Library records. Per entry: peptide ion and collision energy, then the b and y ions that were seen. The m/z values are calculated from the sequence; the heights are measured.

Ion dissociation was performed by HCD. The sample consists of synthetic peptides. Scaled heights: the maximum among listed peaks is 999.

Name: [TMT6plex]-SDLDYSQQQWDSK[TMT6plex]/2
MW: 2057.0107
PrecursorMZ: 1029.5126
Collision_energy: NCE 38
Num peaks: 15
317.202 120 b1+
376.276 310 y1+
432.229 659 b2+
463.308 999 y2+
545.313 110 b3+
578.335 250 y3+
660.340 909 b4+
764.414 220 y4+
823.404 260 b5+
910.436 160 b6+
1038.494 170 b7+
1166.553 70 b8+
1235.622 70 y8+
1294.611 80 b9+
1398.685 90 y9+

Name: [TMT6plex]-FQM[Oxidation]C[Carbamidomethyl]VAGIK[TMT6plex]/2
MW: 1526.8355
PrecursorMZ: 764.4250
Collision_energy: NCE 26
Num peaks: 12
376.276 999 y1+
377.239 539 b1+
505.297 340 b2+
546.381 559 y3+
617.418 380 y4+
716.487 170 y5+
876.517 230 y6+
982.469 130 b6+
1023.553 120 y7+
1039.490 190 b7+
1151.611 210 y8+
1152.574 280 b8+

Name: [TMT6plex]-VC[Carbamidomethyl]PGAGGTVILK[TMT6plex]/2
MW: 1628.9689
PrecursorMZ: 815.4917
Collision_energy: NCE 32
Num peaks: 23
329.239 839 b1+
376.276 659 y1+
489.269 999 b2+
489.360 490 y2+
571.361 150 y10++
586.322 30 b3+
602.444 320 y3+
643.344 90 b4+
651.376 170 y11++
701.512 120 y4+
714.381 180 b5+
771.402 80 b6+
802.560 50 y5+
828.424 50 b7+
859.581 110 y6+
916.603 300 y7+
929.471 160 b8+
987.640 120 y8+
1028.540 250 b9+
1044.661 120 y9+
1141.714 869 y10+
1254.708 210 b11+
1301.745 440 y11+

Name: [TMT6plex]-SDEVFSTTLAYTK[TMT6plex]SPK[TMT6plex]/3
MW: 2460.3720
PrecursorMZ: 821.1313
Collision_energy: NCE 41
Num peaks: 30
317.202 200 b1+
376.276 380 y1+
432.229 729 b2+
459.313 120 y4++
473.328 999 y2+
509.837 90 y5++
560.361 380 y3+
561.272 949 b3+
591.368 100 y6++
626.887 80 y7++
660.340 809 b4+
683.429 50 y8++
733.953 30 y9++
784.477 20 y10++
807.409 350 b5+
827.993 20 y11++
894.441 170 b6+
901.527 20 y12++
917.618 80 y4+
995.033 20 b14++
995.488 90 b7+
1018.666 100 y5+
1096.536 110 b8+
1181.729 80 y6+
1209.620 60 b9+
1252.767 70 y7+
1280.657 90 b10+
1365.851 20 y8+
1443.720 20 b11+
1466.898 10 y9+

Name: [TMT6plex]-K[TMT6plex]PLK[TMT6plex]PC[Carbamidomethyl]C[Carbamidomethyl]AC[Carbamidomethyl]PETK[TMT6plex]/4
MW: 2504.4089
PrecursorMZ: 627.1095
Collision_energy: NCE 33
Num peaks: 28
294.218 200 b1++
352.213 240 y4++
376.276 130 y1+
385.612 80 b4+++
399.286 20 b3++
432.228 60 y5++
471.307 30 b6+++
477.323 290 y2+
524.650 110 b7+++
548.330 230 b8+++
577.915 170 b4++
587.428 70 b1+
601.673 999 b9+++
606.366 130 y3+
676.304 40 y9++
677.038 140 b11+++
703.419 739 y4+
706.457 10 b6++
710.721 30 b12+++
786.472 40 b7++
821.991 100 b8++
854.933 20 y10++
863.449 90 y5+
902.006 150 b9++
934.487 20 y6+
960.001 120 y12++
1015.054 10 b11++
1351.601 20 y9+

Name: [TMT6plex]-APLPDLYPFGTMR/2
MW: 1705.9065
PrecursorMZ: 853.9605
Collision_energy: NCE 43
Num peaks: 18
175.119 410 y1+
301.207 999 b1+
306.159 80 y2+
398.260 260 b2+
407.207 30 y3+
464.229 70 y4+
511.344 250 b3+
611.297 30 y5+
708.350 280 y6+
723.424 420 b5+
836.508 100 b6+
871.413 90 y7+
984.497 410 y8+
999.571 50 b7+
1099.524 40 y9+
1196.577 110 y10+
1309.661 20 y11+
1406.714 80 y12+

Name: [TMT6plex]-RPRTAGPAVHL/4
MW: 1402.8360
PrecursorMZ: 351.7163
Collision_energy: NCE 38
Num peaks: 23
132.102 130 y1+
193.639 50 b1++
213.813 20 b3+++
242.166 10 b2++
247.496 40 b4+++
268.663 20 y5++
269.161 340 y2+
271.175 30 b5+++
290.182 669 b6+++
320.216 30 b3++
322.533 410 b7+++
346.212 130 b8+++
368.229 40 y3+
370.740 20 b4++
386.271 80 b1+
406.259 130 b5++
434.769 999 b6++
439.266 50 y4+
483.296 619 b7++
518.814 509 b8++
536.319 10 y5+
568.349 10 b9++
965.584 20 b7+

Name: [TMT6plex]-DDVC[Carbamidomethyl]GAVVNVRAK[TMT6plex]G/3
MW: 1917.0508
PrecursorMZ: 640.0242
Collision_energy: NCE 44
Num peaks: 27
330.721 30 y4++
345.197 450 b1+
380.256 50 y5++
433.297 200 y2+
437.277 30 y6++
460.224 999 b2+
486.811 20 y7++
504.334 330 y3+
536.345 20 y8++
559.292 250 b3+
600.375 40 y10++
660.435 20 y4+
680.390 80 y11++
719.323 90 b4+
729.924 70 y12++
776.345 440 b5+
787.438 40 y13++
847.382 490 b6+
873.547 40 y6+
946.450 200 b7+
972.615 70 y7+
1045.519 40 b8+
1071.684 50 y8+
1142.721 20 y9+
1159.562 30 b9+
1199.742 80 y10+
1359.773 80 y11+